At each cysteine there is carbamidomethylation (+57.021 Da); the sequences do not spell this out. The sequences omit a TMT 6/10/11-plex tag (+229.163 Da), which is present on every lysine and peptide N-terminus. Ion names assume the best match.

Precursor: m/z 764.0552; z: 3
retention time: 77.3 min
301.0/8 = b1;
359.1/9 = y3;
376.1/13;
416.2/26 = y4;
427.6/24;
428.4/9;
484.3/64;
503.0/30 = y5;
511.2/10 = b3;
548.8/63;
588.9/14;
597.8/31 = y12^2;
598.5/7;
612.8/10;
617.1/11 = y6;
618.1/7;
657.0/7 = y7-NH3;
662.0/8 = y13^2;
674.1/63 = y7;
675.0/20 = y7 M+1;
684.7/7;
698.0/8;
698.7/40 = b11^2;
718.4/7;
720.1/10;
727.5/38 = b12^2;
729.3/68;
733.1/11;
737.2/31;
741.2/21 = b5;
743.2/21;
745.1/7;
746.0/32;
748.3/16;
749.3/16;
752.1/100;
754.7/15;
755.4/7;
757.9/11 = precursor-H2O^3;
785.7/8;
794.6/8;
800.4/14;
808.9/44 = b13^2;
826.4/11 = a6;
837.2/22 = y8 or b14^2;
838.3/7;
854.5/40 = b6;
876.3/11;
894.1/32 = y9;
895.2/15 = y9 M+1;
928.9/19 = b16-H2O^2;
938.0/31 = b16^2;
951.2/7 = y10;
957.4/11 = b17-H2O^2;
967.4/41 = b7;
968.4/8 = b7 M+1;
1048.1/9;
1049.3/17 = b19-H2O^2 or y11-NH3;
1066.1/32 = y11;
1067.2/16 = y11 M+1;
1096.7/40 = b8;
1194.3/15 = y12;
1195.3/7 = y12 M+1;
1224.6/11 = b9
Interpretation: APITELLEQN[Deamidated]GGYGNSGPSR (0.90)
Chemical formula: C95[13C]4H157N26[15N]O35; Theoretical neutral mass: 2289.1440 Da; Precursor error: -0.1 ppm; From protein: Cyclin-G-associated kinase (Gak, Q99KY4); Organism: Mus musculus; Precursor neutral mass: 2289.144 Da; Order not fixed by the main ion series: P2-I3, T4-E5, P18-R20

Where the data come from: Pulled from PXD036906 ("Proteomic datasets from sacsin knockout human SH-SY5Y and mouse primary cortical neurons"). The sample under study is from Mus musculus. The peptides come from proteins digested with trypsin. Precursors were fragmented using CID. Fragment tolerance: 0.5 m/z.